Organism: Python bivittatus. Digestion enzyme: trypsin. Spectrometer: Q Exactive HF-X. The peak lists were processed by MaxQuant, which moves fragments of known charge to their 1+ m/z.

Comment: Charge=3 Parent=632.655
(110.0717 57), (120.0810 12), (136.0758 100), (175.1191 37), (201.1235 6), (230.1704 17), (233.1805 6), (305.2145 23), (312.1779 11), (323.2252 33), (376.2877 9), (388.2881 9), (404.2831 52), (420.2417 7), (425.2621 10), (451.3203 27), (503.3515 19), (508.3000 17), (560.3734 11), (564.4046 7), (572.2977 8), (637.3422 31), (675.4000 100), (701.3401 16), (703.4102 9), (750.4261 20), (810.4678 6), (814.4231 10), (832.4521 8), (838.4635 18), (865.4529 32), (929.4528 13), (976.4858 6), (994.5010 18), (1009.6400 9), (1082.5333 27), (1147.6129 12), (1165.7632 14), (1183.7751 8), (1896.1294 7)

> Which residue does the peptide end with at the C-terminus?
Arginine, R.

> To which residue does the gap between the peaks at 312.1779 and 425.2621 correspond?
A gap of 113.0842 fits leucine or isoleucine (L/I), residue mass 113.0841.

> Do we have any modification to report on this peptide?
Yes, report a TMTpro tag on the N-terminus and oxidation on M10.

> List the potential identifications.
[TMTpro]-VVGDYEDIEM[Oxidation]LHR, probability 99%

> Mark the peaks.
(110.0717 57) immonium H, (120.0810 12) ?, (136.0758 100) immonium Y, (175.1191 37) y(1), (201.1235 6) ?, (230.1704 17) ?, (233.1805 6) ?, (305.2145 23) tag ion, (312.1779 11) y(2), (323.2252 33) ?, (376.2877 9) a(1), (388.2881 9) ?, (404.2831 52) b(1), (420.2417 7) ?, (425.2621 10) y(3), (451.3203 27) ?, (503.3515 19) b(2), (508.3000 17) y(4)-CH4SO, (560.3734 11) b(3), (564.4046 7) ?, (572.2977 8) y(4), (637.3422 31) y(5)-CH4SO, (675.4000 100) b(4), (701.3401 16) y(5), (703.4102 9) ?, (750.4261 20) y(6)-CH4SO, (810.4678 6) a(5), (814.4231 10) y(6), (832.4521 8) ?, (838.4635 18) b(5), (865.4529 32) y(7)-CH4SO, (929.4528 13) y(7), (976.4858 6) ?, (994.5010 18) y(8)-CH4SO, (1009.6400 9) ?, (1082.5333 27) b(7), (1147.6129 12) ?, (1165.7632 14) ?, (1183.7751 8) ?, (1896.1294 7) ?

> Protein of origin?
E3 ubiquitin-protein ligase (DTX3L, A0A9F2RCH3), residues 126 to 138.

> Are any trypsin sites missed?
Missed sites: 0.

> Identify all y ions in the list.
y1, y2, y3, y4, y5, y6 and y7.